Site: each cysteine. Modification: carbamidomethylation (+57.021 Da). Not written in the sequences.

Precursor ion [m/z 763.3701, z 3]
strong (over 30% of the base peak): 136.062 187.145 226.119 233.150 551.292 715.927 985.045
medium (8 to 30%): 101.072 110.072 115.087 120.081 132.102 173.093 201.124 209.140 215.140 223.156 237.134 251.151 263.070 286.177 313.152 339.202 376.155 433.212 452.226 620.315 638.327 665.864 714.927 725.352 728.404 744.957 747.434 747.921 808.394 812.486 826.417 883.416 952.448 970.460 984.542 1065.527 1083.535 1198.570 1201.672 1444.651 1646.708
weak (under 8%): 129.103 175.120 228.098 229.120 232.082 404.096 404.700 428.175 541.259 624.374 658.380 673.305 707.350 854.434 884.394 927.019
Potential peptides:
* HLSNVSSTGSIDM(+15.99)VDSPQLATL (99%)
Monoisotopic mass: 2287.1002 Da
Mass error: -5.1 ppm
Matched intensity: 54%
Neutral mass: 2287.088 Da
Peptide ends: one end was not made by the enzyme
Order not shown by the fragments: H1-L2, S3-N4, V14-A20
Fragment ions:
  233.150 y2
  226.119 internal-PQ
  551.292 b5
  251.151 b2
  110.072 Imm-H
  132.102 y1
  215.140 y2-H2O
  952.448 b10-H2O
  263.070 internal-DM(+15.99)
  173.093 internal-AT
  638.327 b6
  339.202 internal-PQL
  101.072 Imm-Q
  970.460 b10
  826.417 b8
  1198.570 b12
  725.352 b7
  433.212 b9-H2O²⁺
  286.177 y3-H2O
  1083.535 b11
  1065.527 b11-H2O
  883.416 b9
  223.156 a2
  808.394 b8-H2O
  313.152 internal-SPQ
  376.155 internal-IDM(+15.99)
  620.315 b6-H2O
  201.124 internal-LS
  452.226 b4
  624.374 y6-H2O
  707.350 b7-H2O
  404.700 b8-H2O²⁺
  673.305 b13²⁺
  428.175 internal-DSPQ
  229.120 internal-ID

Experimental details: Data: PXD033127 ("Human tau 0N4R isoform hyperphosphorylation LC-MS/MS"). Sample species: Homo sapiens. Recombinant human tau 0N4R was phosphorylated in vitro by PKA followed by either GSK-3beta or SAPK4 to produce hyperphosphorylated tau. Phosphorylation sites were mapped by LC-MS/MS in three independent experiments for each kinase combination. Conditions of this sample: material: recombinant tau 0N4R protein; genotype: wild type tau; treatment: PKA then GSK-3beta phosphorylation. Enzyme used for proteolysis: trypsin. Instrument used: Q Exactive.